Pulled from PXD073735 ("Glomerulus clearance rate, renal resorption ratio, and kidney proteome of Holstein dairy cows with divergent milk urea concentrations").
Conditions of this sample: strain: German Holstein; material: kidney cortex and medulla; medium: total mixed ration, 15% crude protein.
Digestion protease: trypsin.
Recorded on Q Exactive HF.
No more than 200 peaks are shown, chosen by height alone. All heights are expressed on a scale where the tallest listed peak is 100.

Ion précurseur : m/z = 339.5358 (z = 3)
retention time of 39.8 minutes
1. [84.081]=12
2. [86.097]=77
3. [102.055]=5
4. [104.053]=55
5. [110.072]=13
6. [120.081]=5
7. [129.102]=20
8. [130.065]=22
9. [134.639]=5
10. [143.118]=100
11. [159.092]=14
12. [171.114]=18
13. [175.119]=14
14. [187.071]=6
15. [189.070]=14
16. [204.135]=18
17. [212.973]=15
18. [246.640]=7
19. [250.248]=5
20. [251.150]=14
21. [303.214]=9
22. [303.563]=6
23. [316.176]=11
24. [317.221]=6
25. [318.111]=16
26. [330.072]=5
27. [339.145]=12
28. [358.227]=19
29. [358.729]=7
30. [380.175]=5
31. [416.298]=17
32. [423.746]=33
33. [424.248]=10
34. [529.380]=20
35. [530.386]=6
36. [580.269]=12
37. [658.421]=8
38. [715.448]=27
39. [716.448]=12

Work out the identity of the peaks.
a2 at 143.118 | L/I immonium at 86.097 | M immonium at 104.053 | y7(2+) at 423.746 | y6 at 715.448 | y4 at 529.380 | y6(2+) at 358.227 | b2 at 171.114 | y3 at 416.298 | MGE internal at 318.111 | y1 at 175.119 | MG internal at 189.070 | y6 iso1 at 716.448 | K-17 immonium at 84.081 | y7(2+) iso1 at 424.248 | y2 at 303.214 | y5 at 658.421 | y6(2+) iso1 at 358.729 | GE internal at 187.071 | y4 iso1 at 530.386 | E immonium at 102.055

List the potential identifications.
GLMGEIIKR
Est. probability: 99%

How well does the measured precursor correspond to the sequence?
Calculated m/z 339.5356 implies an error of +0.7 ppm.